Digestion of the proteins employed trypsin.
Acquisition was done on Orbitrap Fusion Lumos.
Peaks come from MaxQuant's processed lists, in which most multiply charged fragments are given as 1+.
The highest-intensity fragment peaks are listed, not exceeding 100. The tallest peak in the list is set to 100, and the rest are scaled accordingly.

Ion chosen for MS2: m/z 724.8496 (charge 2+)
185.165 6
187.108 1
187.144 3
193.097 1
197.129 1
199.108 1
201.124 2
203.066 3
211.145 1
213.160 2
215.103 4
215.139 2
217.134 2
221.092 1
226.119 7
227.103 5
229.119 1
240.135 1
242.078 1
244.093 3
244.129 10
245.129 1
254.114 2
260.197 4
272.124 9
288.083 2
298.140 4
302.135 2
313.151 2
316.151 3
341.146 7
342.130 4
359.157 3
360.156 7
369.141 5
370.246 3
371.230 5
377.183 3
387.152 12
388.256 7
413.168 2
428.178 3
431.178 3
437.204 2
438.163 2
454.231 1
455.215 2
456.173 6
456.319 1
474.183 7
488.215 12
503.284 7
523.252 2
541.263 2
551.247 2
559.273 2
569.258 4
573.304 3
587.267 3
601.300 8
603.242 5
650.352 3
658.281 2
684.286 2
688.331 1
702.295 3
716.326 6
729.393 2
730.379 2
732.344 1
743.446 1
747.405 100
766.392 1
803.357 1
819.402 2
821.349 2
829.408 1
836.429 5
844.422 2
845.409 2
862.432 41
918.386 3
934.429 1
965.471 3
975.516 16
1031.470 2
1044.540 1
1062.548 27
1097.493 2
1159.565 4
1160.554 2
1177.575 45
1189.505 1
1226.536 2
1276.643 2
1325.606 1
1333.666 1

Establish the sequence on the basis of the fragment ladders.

Precursor at m/z 724.8496 and 2+, hence neutral mass 1447.685 Da.

From the C-terminus, the y series, with water plus one proton (19.018) as its origin:
y2 260.197: +241.179 = possibly K + L/I (order not shown)
y3 388.256: +128.059 = Q
y4 503.284: +115.028 = D
y5 650.352: +147.068 = F
y6 747.405: +97.053 = P
y7 862.432: +115.027 = D
y8 975.516: +113.084 = L/I
y9 1062.548: +87.032 = S
y10 1177.575: +115.027 = D
y11 1276.643: +99.068 = V
y12 1333.666: +57.023 = G
Going from the last y ion to the whole peptide (MH+): 115.03 = tentatively D

b series | from N-terminus | start H+ (1.007):
b? 272.124: +271.117 = possibly D + R (order not shown)
b? 387.152: +115.028 = D
b? 474.183: +87.031 = S
b? 587.267: +113.084 = L/I
b? 702.295: +115.028 = D
b? 1189.505: +487.210 = a gap (residues unknown)
Mass difference, last b ion to MH+ minus H2O: 241.18 = possibly K + L/I (order not shown)

Combined: [115.03]GVDSLDPFDQ[241.179]. These steps give only the mass of each gap. Any L could be I.

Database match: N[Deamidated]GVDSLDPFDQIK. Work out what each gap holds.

Gap 115.03 -> N[Deamidated] (115.027)
Gap 241.179 -> IK (241.179)
The whole peptide comes to 1447.683 Da, against 1447.685 measured.

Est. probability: 0.99
Annotation: {"int(VD-CO)": 187.11, "int(SL)": 201.12, "int(DS)": 203.07, "int(VD)": 215.10, "int(PF-CO)": 217.13, "int(LD)": 229.12, "int(DQ)": 244.09, "a3+": 244.13, "int(PF)": 245.13, "b3-H2O+": 254.11, "y2+": 260.20, "b3+": 272.12, "int(DSL-H2O)": 298.14, "int(VDS)": 302.14, "int(DSL)": 316.15, "a4+": 359.16, "int(DPF)": 360.16, "b4-H2O+": 369.14, "y3-H2O+": 370.25, "y3-NH3+": 371.23, "b4+": 387.15, "y3+": 388.26, "int(DSLD)": 431.18, "b5-H2O+": 456.17, "b5+": 474.18, "int(PFDQ)": 488.22, "y4+": 503.28, "a6+": 559.27, "b6-H2O+": 569.26, "b6+": 587.27, "int(PFDQI)": 601.30, "y5+": 650.35, "b7-H2O+": 684.29, "b7+": 702.30, "y6-H2O+": 729.39, "y6-NH3+": 730.38, "y6+": 747.41, "y7-H2O+": 844.42, "y7-NH3+": 845.41, "y7+": 862.43, "y8+": 975.52, "y9-H2O+": 1044.54, "y9+": 1062.55, "y10-H2O+": 1159.57, "y10-NH3+": 1160.55, "y10+": 1177.58, "b11+": 1189.51, "y11+": 1276.64, "y12+": 1333.67}